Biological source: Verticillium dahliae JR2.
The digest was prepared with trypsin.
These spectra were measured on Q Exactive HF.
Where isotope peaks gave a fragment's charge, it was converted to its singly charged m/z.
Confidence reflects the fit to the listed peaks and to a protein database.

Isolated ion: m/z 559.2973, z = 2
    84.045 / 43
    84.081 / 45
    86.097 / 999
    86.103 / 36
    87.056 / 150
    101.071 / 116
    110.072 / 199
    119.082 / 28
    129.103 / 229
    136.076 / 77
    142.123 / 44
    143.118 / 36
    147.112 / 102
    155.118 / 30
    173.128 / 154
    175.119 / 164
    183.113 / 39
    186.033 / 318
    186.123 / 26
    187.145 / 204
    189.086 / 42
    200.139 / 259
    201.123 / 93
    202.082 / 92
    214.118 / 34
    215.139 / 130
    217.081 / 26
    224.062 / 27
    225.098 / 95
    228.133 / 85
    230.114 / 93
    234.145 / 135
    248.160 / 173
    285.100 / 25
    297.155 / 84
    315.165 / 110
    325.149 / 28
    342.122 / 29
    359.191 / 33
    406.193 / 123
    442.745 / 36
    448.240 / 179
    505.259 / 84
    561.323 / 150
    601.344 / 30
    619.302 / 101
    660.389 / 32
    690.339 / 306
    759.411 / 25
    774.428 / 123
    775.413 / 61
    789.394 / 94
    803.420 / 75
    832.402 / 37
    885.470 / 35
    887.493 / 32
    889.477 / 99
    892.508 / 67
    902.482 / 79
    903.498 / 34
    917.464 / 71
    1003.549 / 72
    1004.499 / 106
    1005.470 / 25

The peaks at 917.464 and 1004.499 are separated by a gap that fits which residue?
Peak-to-peak difference 87.035; matches serine (S), residue mass 87.032.

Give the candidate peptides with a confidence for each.
#1 ISNLANVGDSK	very high, 99%

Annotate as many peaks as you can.
147.112 is y1, 234.145 is y2, 406.193 is y4, 505.259 is y5, 619.302 is y6, 690.339 is y7, 803.420 is y8, 917.464 is y9, 1004.499 is y10, 201.123 is b2, 315.165 is b3, 129.103 is y1-H2O, 183.113 is b2-H2O, 297.155 is b3-H2O, 173.128 is a2, 84.081 is immonium K-NH3, 86.097 is immonium L/I, 87.056 is immonium N

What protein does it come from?
O-acetylhomoserine aminocarboxypropyltransferase (BJF96_g5027, A0A2J8F474), residues 368 to 378.

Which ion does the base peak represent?
Peak m/z 86.097 -> immonium L/I: the immonium ion of leucine or isoleucine.

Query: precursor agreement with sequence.
Error in ppm: +2.3 (calculated m/z 559.2960).

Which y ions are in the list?
y1, y2, y4, y5, y6, y7, y8, y9 and y10.